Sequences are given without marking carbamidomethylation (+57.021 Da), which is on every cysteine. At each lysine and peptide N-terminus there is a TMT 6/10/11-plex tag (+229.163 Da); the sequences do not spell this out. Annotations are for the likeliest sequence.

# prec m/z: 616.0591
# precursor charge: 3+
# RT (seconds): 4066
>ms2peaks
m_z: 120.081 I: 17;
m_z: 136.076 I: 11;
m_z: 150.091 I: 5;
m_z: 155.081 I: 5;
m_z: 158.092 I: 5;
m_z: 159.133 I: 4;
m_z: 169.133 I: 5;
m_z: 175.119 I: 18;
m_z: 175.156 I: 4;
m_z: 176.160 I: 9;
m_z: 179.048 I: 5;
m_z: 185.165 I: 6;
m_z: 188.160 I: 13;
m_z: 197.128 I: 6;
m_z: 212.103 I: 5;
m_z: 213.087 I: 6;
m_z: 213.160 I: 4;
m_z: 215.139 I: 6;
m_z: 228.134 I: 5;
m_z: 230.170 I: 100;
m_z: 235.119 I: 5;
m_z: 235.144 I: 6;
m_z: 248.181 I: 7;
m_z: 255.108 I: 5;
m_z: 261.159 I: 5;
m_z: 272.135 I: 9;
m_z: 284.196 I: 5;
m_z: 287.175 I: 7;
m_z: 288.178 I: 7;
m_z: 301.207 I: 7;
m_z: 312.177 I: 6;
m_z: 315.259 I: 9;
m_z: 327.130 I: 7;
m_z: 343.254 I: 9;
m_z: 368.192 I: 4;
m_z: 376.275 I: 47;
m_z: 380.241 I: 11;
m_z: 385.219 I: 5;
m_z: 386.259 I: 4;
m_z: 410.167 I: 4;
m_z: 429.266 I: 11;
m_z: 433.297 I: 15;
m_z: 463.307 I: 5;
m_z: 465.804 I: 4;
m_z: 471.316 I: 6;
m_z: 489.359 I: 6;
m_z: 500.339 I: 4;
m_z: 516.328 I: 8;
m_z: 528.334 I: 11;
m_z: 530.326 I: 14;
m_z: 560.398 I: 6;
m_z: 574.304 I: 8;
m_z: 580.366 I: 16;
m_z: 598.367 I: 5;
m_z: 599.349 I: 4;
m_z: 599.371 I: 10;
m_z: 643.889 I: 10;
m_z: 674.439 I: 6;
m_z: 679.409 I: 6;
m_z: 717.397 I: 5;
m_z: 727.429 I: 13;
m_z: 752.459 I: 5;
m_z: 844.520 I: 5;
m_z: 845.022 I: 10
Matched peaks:
mz,ion
376.28,y1
489.36,y2
560.40,y3
674.44,y4
752.46,y9^2+
343.25,b1
465.80,b4^2+
530.33,b5^2+
643.89,b7^2+
679.41,b8^2+
727.43,b9-NH3^2+
315.26,a1
717.40,internal TKEE
230.17,intact tag
Peptide call: ITKEELNALK
P(correct): 99%
Error: +0.6 ppm
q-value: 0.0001
Organism: Mus musculus
Residues the ladder does not order: T2-E4

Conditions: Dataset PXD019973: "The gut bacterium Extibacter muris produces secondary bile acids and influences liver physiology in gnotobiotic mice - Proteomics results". Organism(s): Mus musculus. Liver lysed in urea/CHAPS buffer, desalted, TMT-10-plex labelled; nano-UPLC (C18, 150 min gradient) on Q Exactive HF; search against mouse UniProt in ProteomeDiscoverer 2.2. Experimental condition: material: liver. Enzyme: trypsin. Data acquired on Q Exactive HF.